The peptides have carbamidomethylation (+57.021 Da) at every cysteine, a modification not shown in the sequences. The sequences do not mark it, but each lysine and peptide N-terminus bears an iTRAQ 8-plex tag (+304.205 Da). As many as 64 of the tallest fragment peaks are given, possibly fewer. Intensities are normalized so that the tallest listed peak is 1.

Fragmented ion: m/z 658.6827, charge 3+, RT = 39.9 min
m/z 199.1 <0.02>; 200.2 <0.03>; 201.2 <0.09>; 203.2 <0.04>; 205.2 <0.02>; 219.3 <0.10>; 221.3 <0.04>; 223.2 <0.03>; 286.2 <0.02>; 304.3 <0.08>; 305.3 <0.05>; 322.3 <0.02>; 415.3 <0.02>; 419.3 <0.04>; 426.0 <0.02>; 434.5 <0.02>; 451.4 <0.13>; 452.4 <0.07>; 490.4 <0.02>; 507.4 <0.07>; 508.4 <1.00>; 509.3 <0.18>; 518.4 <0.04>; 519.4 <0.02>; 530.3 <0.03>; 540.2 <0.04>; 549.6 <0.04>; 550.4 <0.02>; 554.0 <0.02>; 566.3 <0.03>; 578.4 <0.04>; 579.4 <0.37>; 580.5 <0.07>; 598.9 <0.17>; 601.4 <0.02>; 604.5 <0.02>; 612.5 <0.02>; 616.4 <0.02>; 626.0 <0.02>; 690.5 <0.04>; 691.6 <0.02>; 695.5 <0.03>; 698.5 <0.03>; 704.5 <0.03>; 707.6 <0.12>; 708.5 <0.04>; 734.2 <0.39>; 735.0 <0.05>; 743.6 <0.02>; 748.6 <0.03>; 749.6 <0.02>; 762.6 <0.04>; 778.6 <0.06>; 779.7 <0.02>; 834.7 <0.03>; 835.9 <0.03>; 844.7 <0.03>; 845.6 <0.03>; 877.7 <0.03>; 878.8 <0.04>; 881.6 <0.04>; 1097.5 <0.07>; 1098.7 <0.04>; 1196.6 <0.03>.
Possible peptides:
#1 FNEADSEVAQAGK (prob. 99%)
Formula: C71[13C]14H136N22[15N]2O29 | Monoisotopic mass: 1973.0315 Da | Precursor error: -2.7 ppm | Share of listed intensity explained: 64% | Backbone bonds with an ion: 9 of 12 | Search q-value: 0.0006 | Neutral mass: 1973.026 Da | Residues the ladder does not order: F1-N2, A4-D5, S6-E7
Assignments:
m/z 199.1 <0.02> [?]; 200.2 <0.03> [?]; 201.2 <0.09> [?]; 203.2 <0.04> [?]; 205.2 <0.02> [?]; 219.3 <0.10> [?]; 221.3 <0.04> [?]; 223.2 <0.03> [?]; 286.2 <0.02> [?]; 304.3 <0.08> [?]; 305.3 <0.05> [?]; 322.3 <0.02> [?]; 415.3 <0.02> [?]; 419.3 <0.04> [?]; 426.0 <0.02> [?]; 434.5 <0.02> [?]; 451.4 <0.13> [y1]; 452.4 <0.07> [?]; 490.4 <0.02> [?]; 507.4 <0.07> [?]; 508.4 <1.00> [y2]; 509.3 <0.18> [y2 M+1]; 518.4 <0.04> [?]; 519.4 <0.02> [?]; 530.3 <0.03> [?]; 540.2 <0.04> [?]; 549.6 <0.04> [?]; 550.4 <0.02> [?]; 554.0 <0.02> [?]; 566.3 <0.03> [b2]; 578.4 <0.04> [?]; 579.4 <0.37> [y3]; 580.5 <0.07> [y3 M+1]; 598.9 <0.17> [b8^2]; 601.4 <0.02> [?]; 604.5 <0.02> [?]; 612.5 <0.02> [?]; 616.4 <0.02> [?]; 626.0 <0.02> [?]; 690.5 <0.04> [?]; 691.6 <0.02> [?]; 695.5 <0.03> [b3]; 698.5 <0.03> [b10^2]; 704.5 <0.03> [?]; 707.6 <0.12> [y4]; 708.5 <0.04> [y4 M+1]; 734.2 <0.39> [b11^2]; 735.0 <0.05> [?]; 743.6 <0.02> [?]; 748.6 <0.03> [?]; 749.6 <0.02> [?]; 762.6 <0.04> [?]; 778.6 <0.06> [y5]; 779.7 <0.02> [y5 M+1]; 834.7 <0.03> [?]; 835.9 <0.03> [?]; 844.7 <0.03> [?]; 845.6 <0.03> [?]; 877.7 <0.03> [y6]; 878.8 <0.04> [?]; 881.6 <0.04> [b5]; 1097.5 <0.07> [b7]; 1098.7 <0.04> [b7 M+1]; 1196.6 <0.03> [b8].

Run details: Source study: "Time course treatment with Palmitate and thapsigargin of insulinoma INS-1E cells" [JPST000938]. Material from Rattus rattus was analysed. Sample details: material: INS-1E insulinoma cells; strain: INS-1E. The digesting enzyme was trypsin. The peptide ions were fragmented by CID; the mass spectrometer was LTQ Orbitrap Velos. Expect fragment mass errors of up to 0.5 m/z.